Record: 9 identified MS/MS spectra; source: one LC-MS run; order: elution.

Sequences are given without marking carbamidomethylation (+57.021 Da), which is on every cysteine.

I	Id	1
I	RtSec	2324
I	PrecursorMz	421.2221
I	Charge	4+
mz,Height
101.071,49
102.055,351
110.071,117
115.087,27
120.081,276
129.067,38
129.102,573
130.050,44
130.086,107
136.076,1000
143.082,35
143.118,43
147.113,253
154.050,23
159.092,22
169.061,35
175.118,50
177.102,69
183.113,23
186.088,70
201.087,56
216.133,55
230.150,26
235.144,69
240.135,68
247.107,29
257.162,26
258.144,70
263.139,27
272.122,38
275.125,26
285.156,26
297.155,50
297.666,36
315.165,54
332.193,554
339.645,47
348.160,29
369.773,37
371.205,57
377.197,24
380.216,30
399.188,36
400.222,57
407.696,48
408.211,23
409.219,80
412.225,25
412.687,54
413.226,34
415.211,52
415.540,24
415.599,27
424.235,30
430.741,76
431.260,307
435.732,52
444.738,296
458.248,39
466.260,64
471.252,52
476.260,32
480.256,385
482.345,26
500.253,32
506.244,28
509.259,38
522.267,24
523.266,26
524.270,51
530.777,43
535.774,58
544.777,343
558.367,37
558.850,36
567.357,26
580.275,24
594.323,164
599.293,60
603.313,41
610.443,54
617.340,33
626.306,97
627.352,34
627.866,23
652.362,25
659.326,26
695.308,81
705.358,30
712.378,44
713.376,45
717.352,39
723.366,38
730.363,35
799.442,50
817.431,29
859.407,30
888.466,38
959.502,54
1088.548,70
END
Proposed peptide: FAVLYEARANTGVDR
Confidence in the match: 0.85
Mods: none | Molecular formula: C74H116N22O23 | Explained intensity: 48%
Labelled peaks:
  102.055 imm(E)
  120.081 imm(F)
  136.076 imm(Y)
  175.118 y(1)
  186.088 internal-AN
  201.087 internal-EA
  240.135 internal-TGV-18
  258.144 internal-TGV
  272.122 internal-GVD
  371.205 y(3)-18
  413.226 internal-ARAN
  431.260 b(4)
  435.732 y(8)-18^2
  444.738 y(8)^2
  471.252 y(9)-18^2
  480.256 y(9)^2
  535.774 y(10)-18^2
  544.777 y(10)^2
  594.323 b(5)
  626.306 y(11)^2
  705.358 b(6)-18
  723.366 b(6)
  888.466 y(8)
  959.502 y(9)
  1088.548 y(10)

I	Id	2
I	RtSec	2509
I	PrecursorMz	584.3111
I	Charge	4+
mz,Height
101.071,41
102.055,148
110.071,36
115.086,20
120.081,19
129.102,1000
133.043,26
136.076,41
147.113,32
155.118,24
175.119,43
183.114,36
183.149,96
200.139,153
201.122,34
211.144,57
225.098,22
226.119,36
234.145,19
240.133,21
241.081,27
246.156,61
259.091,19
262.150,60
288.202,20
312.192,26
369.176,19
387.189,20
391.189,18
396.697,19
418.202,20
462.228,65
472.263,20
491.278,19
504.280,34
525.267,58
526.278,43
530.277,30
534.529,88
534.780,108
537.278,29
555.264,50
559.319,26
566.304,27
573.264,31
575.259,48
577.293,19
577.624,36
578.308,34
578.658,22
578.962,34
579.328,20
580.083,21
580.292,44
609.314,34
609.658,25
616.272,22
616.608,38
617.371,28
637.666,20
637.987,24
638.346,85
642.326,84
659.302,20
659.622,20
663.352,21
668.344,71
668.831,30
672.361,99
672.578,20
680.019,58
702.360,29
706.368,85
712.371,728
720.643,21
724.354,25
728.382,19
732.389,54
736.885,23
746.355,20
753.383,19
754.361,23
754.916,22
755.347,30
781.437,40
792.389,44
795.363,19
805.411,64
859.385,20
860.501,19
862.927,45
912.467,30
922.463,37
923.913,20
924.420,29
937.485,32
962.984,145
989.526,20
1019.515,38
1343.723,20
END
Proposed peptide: AKPLTVDHEPEKEKDLIESR
Confidence in the match: 0.99
Mods: none | Molecular formula: C101H168N28O35 | Explained intensity: 42%
Labelled peaks:
  102.055 imm(E)
  110.071 imm(H)
  175.119 y(1)
  183.114 b(2)-17
  200.139 b(2)
  262.150 y(2)
  312.192 internal-PLT
  369.176 internal-EKE-18
  387.189 internal-EKE
  391.189 y(3)
  504.280 y(4)
  534.529 y(18)^4
  534.780 y(18)^4 isotope
  537.278 y(13)^3
  559.319 y(9)^2
  609.314 b(11)^2
  642.326 y(16)^3
  663.352 y(11)-18^2
  672.361 y(11)^2
  680.019 y(17)^3
  712.371 y(18)^3
  732.389 y(6)
  736.885 y(12)^2
  805.411 y(13)^2
  862.927 y(14)^2
  912.467 y(15)^2
  962.984 y(16)^2
  989.526 y(8)
  1019.515 y(17)^2
  1343.723 y(11)

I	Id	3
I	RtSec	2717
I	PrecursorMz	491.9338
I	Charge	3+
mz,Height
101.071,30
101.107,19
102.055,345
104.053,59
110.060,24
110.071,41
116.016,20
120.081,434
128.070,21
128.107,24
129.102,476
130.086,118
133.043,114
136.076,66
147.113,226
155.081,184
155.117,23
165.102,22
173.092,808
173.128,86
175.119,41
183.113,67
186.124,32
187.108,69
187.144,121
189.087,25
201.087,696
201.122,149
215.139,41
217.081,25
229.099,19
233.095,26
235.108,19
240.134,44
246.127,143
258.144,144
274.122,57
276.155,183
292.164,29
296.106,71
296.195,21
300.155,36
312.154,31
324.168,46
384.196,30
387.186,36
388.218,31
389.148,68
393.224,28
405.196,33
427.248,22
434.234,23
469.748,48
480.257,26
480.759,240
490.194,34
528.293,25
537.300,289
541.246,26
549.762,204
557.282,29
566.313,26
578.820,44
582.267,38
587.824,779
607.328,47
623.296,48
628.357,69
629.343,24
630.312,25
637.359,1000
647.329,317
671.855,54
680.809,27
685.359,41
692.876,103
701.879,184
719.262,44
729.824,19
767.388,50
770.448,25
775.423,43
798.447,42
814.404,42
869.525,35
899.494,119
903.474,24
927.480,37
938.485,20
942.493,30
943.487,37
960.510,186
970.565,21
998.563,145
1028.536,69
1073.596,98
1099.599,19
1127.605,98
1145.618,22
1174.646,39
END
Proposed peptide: AEVTLGTRQLEEK
Confidence in the match: 0.99
Mods: none | Molecular formula: C62H108N18O23 | Explained intensity: 64%
Labelled peaks:
  101.071 imm(Q)
  101.107 imm(K)
  102.055 imm(E)
  129.102 y(1)-18
  130.086 y(1)-17
  147.113 y(1)
  173.092 a(2)
  173.128 internal-VT-28
  183.113 internal-VT-18
  187.144 internal-TL-28
  201.087 b(2)
  201.122 internal-VT
  215.139 internal-TL
  258.144 y(2)-18
  276.155 y(2)
  300.155 b(3)
  387.186 y(3)-18
  405.196 y(3)
  480.759 y(8)^2
  528.293 y(9)-18^2
  537.300 y(9)^2
  578.820 y(10)-18^2
  587.824 y(10)^2
  628.357 y(11)-18^2
  637.359 y(11)^2
  692.876 y(12)-18^2
  701.879 y(12)^2
  942.493 y(8)-18
  943.487 y(8)-17
  960.510 y(8)
  1073.596 y(9)
  1174.646 y(10)

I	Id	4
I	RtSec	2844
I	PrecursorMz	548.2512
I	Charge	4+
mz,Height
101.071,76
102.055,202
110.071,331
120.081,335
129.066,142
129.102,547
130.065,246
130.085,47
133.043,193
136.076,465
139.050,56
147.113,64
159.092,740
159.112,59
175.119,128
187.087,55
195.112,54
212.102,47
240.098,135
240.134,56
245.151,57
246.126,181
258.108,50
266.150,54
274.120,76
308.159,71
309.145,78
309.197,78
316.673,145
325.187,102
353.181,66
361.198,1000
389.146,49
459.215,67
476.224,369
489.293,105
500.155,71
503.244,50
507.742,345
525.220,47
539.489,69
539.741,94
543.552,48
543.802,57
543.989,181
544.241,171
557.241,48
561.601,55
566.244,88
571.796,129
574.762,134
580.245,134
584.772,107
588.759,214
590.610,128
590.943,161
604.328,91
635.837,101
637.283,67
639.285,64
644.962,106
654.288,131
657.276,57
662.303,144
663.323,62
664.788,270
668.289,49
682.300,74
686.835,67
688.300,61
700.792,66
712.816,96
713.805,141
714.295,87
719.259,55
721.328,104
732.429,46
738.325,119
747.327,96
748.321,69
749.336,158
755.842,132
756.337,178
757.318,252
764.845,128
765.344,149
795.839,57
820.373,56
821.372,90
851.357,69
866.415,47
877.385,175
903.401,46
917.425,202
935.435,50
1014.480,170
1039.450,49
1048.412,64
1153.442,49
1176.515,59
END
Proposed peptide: KEQYSCDHPPASWDWRK
Confidence in the match: 0.99
Mods: only the fixed ones | Molecular formula: C97H136N28O29S | Explained intensity: 33%
Labelled peaks:
  101.071 imm(Q)
  102.055 imm(E)
  110.071 imm(H)
  129.102 y(1)-18
  130.085 y(1)-17
  133.043 imm(C(cam))
  136.076 imm(Y)
  147.113 y(1)
  159.092 imm(W)
  240.134 b(2)-18
  245.151 y(3)^2
  266.150 internal-PPA
  353.181 internal-PPAS
  389.146 internal-SWD
  489.293 y(3)
  500.155 internal-SCDH
  543.989 prec-17^4
  544.241 prec-17^4 isotope
  557.241 internal-PASWD
  571.796 y(9)^2
  604.328 y(4)
  644.962 y(15)^3
  654.288 internal-PPASWD
  657.276 b(11)^2
  700.792 b(12)^2
  821.372 y(13)^2
  851.357 b(14)^2
  1048.412 b(8)

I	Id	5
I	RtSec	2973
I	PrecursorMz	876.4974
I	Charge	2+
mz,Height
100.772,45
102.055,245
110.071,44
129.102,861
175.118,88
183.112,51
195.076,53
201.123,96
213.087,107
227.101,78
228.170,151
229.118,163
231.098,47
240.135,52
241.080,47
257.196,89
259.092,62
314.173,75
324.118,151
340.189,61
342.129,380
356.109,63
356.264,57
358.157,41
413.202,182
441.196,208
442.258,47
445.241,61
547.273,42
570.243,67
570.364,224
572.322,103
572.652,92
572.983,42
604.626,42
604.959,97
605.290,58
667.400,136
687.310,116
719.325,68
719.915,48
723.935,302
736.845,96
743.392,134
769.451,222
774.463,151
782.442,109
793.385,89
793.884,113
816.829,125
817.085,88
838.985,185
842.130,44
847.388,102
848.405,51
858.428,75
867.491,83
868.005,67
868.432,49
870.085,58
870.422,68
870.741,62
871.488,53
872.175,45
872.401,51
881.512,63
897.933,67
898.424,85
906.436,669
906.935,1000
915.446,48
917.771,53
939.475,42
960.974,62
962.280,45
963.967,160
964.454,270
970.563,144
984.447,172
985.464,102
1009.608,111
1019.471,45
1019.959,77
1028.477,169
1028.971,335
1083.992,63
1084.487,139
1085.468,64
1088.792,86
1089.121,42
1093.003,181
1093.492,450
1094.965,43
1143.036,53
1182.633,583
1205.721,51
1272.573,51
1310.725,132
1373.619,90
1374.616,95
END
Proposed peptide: VDVKKPDVKPVQITEG
Confidence in the match: 0.99
Mods: none | Molecular formula: C78H134N20O25 | Explained intensity: 25%
Labelled peaks:
  102.055 imm(E)
  314.173 b(3)
  356.264 internal-VKK
  442.258 b(4)
  547.273 y(5)
  570.364 b(5)
  667.400 b(12)^2
  719.915 y(13)^2
  723.935 b(13)^2
  743.392 y(7)
  769.451 y(14)^2
  774.463 b(14)^2
  782.442 b(7)
  838.985 b(15)^2
  867.491 prec-18^2
  871.488 y(8)
  881.512 b(8)
  970.563 y(9)
  1009.608 b(9)
  1182.633 y(11)
  1205.721 b(11)
  1310.725 y(12)

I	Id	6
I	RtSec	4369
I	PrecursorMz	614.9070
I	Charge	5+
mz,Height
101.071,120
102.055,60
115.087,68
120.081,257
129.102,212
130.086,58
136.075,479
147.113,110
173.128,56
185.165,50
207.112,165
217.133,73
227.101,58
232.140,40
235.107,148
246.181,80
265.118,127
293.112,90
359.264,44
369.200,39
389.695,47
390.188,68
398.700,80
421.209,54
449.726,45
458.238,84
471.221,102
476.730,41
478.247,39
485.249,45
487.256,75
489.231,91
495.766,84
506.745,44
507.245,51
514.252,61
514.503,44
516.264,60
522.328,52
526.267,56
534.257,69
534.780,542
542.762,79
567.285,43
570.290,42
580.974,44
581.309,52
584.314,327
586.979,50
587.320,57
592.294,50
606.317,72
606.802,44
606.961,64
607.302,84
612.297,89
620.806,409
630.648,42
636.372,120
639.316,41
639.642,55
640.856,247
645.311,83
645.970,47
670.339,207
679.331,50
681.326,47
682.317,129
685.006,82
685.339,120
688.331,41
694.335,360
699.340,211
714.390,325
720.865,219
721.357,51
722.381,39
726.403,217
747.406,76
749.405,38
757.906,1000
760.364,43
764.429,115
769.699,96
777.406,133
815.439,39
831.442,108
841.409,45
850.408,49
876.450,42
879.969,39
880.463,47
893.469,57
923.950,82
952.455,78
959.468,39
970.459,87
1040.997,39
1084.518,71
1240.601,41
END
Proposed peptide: YAAGVKDMLDRHFKGEDFPEQNYIVK
Confidence in the match: 0.90
Mods: none | Molecular formula: C139H208N36O41S | Explained intensity: 28%
Labelled peaks:
  101.071 imm(Q)
  102.055 imm(E)
  120.081 imm(F)
  129.102 y(1)-18
  130.086 y(1)-17
  136.075 imm(Y)
  147.113 y(1)
  207.112 a(2)
  235.107 b(2)
  246.181 y(2)
  359.264 y(3)
  487.256 y(8)-17^2
  495.766 y(8)^2
  522.328 y(4)
  636.372 y(5)
  645.311 b(17)^3
  679.331 b(12)^2
  688.331 b(7)-17
  694.335 b(18)^3
  747.406 y(6)-17
  764.429 y(6)
  769.699 b(20)^3
  876.450 y(7)-17
  893.469 y(7)
  1040.997 b(18)^2

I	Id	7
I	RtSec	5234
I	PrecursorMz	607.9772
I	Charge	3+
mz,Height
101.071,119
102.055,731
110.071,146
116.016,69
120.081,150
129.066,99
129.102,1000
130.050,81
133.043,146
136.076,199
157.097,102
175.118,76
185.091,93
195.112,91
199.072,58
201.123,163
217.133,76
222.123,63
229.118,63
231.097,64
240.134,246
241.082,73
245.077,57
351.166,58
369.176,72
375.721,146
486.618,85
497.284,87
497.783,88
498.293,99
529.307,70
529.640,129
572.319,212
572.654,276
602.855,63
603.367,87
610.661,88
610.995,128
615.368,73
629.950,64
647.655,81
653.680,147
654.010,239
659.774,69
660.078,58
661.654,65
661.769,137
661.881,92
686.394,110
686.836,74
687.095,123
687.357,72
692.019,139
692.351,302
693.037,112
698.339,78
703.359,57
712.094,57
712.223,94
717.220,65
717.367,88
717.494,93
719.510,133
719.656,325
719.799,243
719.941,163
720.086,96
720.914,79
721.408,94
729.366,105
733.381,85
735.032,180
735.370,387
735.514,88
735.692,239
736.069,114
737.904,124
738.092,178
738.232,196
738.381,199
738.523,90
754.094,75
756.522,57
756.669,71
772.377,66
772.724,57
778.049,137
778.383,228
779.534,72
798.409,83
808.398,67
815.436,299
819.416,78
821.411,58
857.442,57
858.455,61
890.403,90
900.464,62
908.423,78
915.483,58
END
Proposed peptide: SPYPFSQTVEAFAHLK
Confidence in the match: 0.90
Mods: none | Molecular formula: C86H124N20O24 | Explained intensity: 26%
Labelled peaks:
  101.071 imm(Q)
  102.055 imm(E)
  110.071 imm(H)
  120.081 imm(F)
  129.102 y(1)-18
  136.076 imm(Y)
  157.097 a(2)
  185.091 b(2)
  686.394 y(6)
  729.366 y(13)-17^2
  798.409 y(7)-17
  815.436 y(7)
  819.416 y(14)^2
  890.403 b(8)-18
  908.423 b(8)

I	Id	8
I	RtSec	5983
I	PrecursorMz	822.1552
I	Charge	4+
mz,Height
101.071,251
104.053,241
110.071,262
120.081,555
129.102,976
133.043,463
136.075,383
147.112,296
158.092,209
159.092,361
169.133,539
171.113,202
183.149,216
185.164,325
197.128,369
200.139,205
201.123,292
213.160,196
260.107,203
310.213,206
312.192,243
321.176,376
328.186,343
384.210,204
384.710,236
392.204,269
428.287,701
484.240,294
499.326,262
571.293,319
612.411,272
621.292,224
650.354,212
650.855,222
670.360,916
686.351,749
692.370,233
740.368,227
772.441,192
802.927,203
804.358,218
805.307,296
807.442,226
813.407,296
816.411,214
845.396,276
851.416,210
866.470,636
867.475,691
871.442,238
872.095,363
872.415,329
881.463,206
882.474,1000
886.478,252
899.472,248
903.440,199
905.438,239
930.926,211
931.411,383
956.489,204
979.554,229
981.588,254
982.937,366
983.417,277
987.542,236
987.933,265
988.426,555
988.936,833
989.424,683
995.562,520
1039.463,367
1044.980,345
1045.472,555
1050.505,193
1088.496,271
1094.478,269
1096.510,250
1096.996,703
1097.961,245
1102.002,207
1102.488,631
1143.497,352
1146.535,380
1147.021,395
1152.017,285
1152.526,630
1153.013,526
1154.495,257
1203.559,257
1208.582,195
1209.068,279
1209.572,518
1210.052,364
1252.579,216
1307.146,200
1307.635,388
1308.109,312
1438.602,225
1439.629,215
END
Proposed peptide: TPLM(+15.99)QVPVLVDLNGNHLWVNCEQQYSSK
Confidence in the match: 0.85
Mods: oxidation on M4 | Molecular formula: C144H225N39O45S2 | Explained intensity: 20%
Labelled peaks:
  101.071 imm(Q)
  104.053 imm(M)
  110.071 imm(H)
  129.102 y(1)-18
  133.043 imm(C(cam))
  136.075 imm(Y)
  147.112 y(1)
  159.092 imm(W)
  171.113 a(2)
  312.192 b(3)
  321.176 y(3)
  484.240 y(4)
  686.351 b(6)
  740.368 y(6)
  882.474 b(8)
  995.562 b(9)
  1096.510 y(18)^2

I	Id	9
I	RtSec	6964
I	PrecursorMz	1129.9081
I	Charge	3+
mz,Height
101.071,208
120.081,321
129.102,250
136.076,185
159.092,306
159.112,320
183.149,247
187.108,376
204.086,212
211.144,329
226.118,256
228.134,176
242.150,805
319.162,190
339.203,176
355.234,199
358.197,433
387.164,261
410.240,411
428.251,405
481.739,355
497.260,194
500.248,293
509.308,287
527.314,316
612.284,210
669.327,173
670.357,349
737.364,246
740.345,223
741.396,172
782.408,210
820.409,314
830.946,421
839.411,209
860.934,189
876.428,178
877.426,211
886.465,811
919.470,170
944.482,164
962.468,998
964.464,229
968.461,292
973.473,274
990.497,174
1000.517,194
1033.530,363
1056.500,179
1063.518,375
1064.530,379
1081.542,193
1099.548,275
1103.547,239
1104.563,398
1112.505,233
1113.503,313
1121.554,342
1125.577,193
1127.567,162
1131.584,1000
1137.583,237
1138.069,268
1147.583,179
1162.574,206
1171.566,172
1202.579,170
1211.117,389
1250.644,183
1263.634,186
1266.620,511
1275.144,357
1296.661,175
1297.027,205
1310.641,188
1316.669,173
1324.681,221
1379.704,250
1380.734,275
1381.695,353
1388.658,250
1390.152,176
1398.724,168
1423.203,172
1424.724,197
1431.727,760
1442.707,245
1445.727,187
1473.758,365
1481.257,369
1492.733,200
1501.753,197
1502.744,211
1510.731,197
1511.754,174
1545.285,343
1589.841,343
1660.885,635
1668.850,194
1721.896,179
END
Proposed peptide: EAWLIDSIEKQEPQPLEAYDLVSDLSVDGK
Confidence in the match: 0.90
Mods: none | Molecular formula: C151H235N35O53 | Explained intensity: 16%
Labelled peaks:
  101.071 imm(Q)
  129.102 y(1)-18
  136.076 imm(Y)
  159.092 imm(W)
  187.108 y(2)-17
  319.162 y(3)
  387.164 b(3)
  500.248 b(4)
  820.409 y(8)
  860.934 y(16)^2
  919.470 y(9)
  973.473 y(18)^2
  1147.583 y(11)
  1296.661 b(11)-17
  1310.641 y(12)
  1381.695 y(13)
  1424.724 b(12)-18
  1442.707 b(12)
  1492.733 y(14)-18
  1510.731 y(14)

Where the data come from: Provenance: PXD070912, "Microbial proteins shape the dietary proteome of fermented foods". Conditions of this sample: material: tempeh; extract: SDS lysate, S-Trap tryptic peptides. Digested with trypsin. Acquisition: HCD on Orbitrap Exploris 480.